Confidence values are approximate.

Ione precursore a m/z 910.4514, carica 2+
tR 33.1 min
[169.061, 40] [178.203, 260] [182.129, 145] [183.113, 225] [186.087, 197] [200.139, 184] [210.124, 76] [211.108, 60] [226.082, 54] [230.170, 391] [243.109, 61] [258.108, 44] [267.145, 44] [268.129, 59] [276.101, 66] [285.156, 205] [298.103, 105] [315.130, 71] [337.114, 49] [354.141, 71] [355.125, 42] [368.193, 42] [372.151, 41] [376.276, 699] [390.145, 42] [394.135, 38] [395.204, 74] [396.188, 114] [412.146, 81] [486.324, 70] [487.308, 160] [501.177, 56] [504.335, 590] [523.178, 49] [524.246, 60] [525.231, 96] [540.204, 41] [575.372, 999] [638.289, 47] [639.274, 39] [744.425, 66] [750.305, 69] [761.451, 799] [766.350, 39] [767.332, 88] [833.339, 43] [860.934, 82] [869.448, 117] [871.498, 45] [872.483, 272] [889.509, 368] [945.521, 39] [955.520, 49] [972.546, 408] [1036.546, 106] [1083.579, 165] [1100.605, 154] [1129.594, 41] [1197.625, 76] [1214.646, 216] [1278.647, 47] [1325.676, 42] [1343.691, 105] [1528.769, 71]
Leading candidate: QVGQENQM[+15.9949]QWAQK[+229.1629] - 99%
Mods: oxidation on M8 and a TMT 6/10/11-plex tag on K13; Mass error: -0.2 ppm; Explained intensity: 79%; Bonds covered: 8 of 12; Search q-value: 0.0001; Protein's organism: Mus musculus; Precursor neutral mass: 1818.888 Da
Identified fragments:
[169.061, 40](n/a) [178.203, 260](n/a) [182.129, 145](n/a) [183.113, 225](n/a) [186.087, 197](internal GQ) [200.139, 184](a2) [210.124, 76](b2-H2O) [211.108, 60](b2-NH3) [226.082, 54](n/a) [230.170, 391](tag ion) [243.109, 61](internal NQ) [258.108, 44](internal QE) [267.145, 44](b3-H2O) [268.129, 59](b3-NH3) [276.101, 66](internal QM[+15.9949]) [285.156, 205](b3) [298.103, 105](n/a) [315.130, 71](internal GQE) [337.114, 49](n/a) [354.141, 71](internal QEN-H2O) [355.125, 42](n/a) [368.193, 42](n/a) [372.151, 41](internal QEN) [376.276, 699](y1) [390.145, 42](internal NQM[+15.9949]) [394.135, 38](n/a) [395.204, 74](b4-H2O) [396.188, 114](b4-NH3) [412.146, 81](n/a) [486.324, 70](y2-H2O) [487.308, 160](y2-NH3) [501.177, 56](n/a) [504.335, 590](y2) [523.178, 49](n/a) [524.246, 60](b5-H2O) [525.231, 96](b5-NH3) [540.204, 41](n/a) [575.372, 999](y3) [638.289, 47](b6-H2O) [639.274, 39](b6-NH3) [744.425, 66](y4-NH3) [750.305, 69](n/a) [761.451, 799](y4) [766.350, 39](b7-H2O) [767.332, 88](b7-NH3) [833.339, 43](n/a) [860.934, 82](n/a) [869.448, 117](n/a) [871.498, 45](n/a) [872.483, 272](y5-NH3) [889.509, 368](y5) [945.521, 39](n/a) [955.520, 49](n/a) [972.546, 408](y6-CH4SO) [1036.546, 106](y6) [1083.579, 165](n/a) [1100.605, 154](y7-CH4SO) [1129.594, 41](n/a) [1197.625, 76](n/a) [1214.646, 216](y8-CH4SO) [1278.647, 47](y8) [1325.676, 42](n/a) [1343.691, 105](y9-CH4SO) [1528.769, 71](y11-CH4SO)

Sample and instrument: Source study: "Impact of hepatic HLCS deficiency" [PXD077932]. Derived from Mus musculus. Sample details: run type: fraction series; material: liver; genotype: Hlcs floxed; time: 24 h fasted; tmt mix: eGFP-injected control and iCre-injected Hlcs liver knockout; fraction: 4. The proteins were cleaved with trypsin. The peptide ions were fragmented by HCD; the mass spectrometer was Orbitrap Fusion Lumos.